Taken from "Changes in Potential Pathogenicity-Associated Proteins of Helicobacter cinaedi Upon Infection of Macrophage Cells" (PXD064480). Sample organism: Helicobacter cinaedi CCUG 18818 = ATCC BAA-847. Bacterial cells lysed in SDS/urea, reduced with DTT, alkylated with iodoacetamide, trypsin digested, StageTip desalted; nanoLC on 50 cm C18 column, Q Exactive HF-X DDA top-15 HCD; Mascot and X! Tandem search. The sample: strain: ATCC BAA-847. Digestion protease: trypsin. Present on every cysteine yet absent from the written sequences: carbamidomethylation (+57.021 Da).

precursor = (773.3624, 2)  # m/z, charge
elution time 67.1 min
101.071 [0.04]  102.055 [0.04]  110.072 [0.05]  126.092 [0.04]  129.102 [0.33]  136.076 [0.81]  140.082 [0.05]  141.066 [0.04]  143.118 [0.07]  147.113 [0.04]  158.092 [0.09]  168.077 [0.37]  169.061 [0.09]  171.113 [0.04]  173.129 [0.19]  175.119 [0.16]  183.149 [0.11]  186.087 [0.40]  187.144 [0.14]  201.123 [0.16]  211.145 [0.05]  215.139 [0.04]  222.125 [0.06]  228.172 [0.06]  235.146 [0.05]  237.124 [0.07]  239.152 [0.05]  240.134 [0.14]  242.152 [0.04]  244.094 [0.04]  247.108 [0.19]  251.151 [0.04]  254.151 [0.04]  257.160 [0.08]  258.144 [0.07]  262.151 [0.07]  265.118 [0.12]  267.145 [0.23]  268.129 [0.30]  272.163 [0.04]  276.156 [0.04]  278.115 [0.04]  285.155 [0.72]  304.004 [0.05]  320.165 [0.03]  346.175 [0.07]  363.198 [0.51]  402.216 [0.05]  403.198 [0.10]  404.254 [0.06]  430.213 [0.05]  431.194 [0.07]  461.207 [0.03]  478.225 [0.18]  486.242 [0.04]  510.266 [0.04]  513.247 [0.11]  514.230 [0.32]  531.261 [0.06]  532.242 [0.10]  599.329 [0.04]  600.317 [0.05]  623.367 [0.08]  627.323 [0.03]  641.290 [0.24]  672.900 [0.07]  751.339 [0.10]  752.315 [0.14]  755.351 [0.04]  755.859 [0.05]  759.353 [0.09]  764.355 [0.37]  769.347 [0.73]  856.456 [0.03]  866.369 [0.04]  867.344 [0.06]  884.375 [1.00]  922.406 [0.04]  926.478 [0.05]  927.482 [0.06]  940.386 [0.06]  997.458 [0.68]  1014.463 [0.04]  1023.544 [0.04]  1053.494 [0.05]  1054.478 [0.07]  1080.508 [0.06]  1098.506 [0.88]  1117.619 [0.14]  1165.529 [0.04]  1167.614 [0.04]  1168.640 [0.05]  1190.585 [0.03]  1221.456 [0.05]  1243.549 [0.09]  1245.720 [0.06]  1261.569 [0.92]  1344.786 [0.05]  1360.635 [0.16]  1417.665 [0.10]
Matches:
1. QGVYTIDQYDTSR, very high
Mods: none | Molecular formula: C66H100N18O25 | Monoisotopic mass: 1544.7107 Da | Share of listed intensity explained: 72% | Protein match: Efflux transporter, RND family, MFP subunit (ttgA, A0AAI8QGT8) | Residues: 131-143 | Taxon: Helicobacter cinaedi | Neutral mass: 1544.710 Da | Stretches of unproven order: none
Marked peaks: a1 101.071, immonium Y 136.076, a2 158.092, b2-H2O 168.077, b2-NH3 169.061, y1 175.119, b2 186.087, int(TI-CO) 187.144, int(TI) 215.139, int(YT-CO) 237.124, int(DQ) 244.094, int(YT-H2O) 247.108, a3 257.160, y2 262.151, int(YT) 265.118, b3-H2O 267.145, b3-NH3 268.129, b3 285.155, y3-NH3 346.175, y3 363.198, b4-H2O 430.213, b4-NH3 431.194, y4 478.225, b5-H2O 531.261, b5-NH3 532.242, y5 641.290, y6-H2O 751.339, y6-NH3 752.315, p-H2O 2+ 764.355, y6 769.347, y7-H2O 866.369, y7-NH3 867.344, y7 884.375, y8 997.458, y9 1098.506, y10-H2O 1243.549, y10 1261.569, y11 1360.635, y12 1417.665